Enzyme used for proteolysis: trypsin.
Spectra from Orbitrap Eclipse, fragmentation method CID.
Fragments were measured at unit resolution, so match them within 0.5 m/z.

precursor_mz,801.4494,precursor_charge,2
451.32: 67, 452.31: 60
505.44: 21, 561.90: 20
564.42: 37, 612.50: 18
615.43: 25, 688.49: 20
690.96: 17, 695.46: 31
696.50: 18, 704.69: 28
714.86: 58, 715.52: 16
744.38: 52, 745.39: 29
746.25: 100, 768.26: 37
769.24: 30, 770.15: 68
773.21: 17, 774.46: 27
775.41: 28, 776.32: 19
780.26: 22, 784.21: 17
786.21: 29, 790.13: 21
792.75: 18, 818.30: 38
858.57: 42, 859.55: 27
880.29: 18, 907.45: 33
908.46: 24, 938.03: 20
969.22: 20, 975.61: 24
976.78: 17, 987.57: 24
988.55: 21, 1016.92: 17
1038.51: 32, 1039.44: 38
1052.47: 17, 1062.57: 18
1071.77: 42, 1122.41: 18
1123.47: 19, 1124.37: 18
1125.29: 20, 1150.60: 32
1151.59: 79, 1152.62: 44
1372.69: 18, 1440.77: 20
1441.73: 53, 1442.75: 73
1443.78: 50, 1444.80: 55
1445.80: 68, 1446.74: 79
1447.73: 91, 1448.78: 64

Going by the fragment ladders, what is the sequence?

From precursor m/z 801.4494 and charge 2+, the neutral mass comes to 1600.884 Da.

y ladder, read from the C-terminal end, beginning with water plus a proton (19.018):
y1 451.32: +432.30 = K(+304.21)
y2 564.42: +113.10 = L/I
y3 695.46: +131.04 = M
y4 858.57: +163.11 = Y
y5 987.57: +129.00 = E
y6 1150.60: +163.03 = Y
Subtract the last y ion from the whole peptide (MH+): 451.29 = F with the terminal +304.21

Starting from a proton (1.007), the b series reads from the N-terminus:
b2 615.43: +614.42 = a gap (could be F + Y, or M(+15.99) + Y, after taking off the terminal +304.21, in either order)
b3 744.38: +128.95 = E
b4 907.45: +163.07 = Y
b5 1038.51: +131.06 = M
b6 1151.59: +113.08 = L/I
What is left from the last b ion to MH+ less water: 432.29 = K(+304.21)

It matches (+304.21)-FYEYMLK(+304.21), which is 1600.882 Da by calculation. These steps cannot tell L from I.

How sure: almost certain
Ions assigned: 451.32 -> y1, 564.42 -> y2, 615.43 -> b2, 695.46 -> y3, 696.50 -> y3 iso1, 744.38 -> b3, 745.39 -> b3 iso1, 792.75 -> p-H2O++, 858.57 -> y4, 859.55 -> y4 iso1, 907.45 -> b4, 908.46 -> b4 iso1, 987.57 -> y5, 1038.51 -> b5, 1150.60 -> y6, 1151.59 -> b6, 1152.62 -> b6 iso1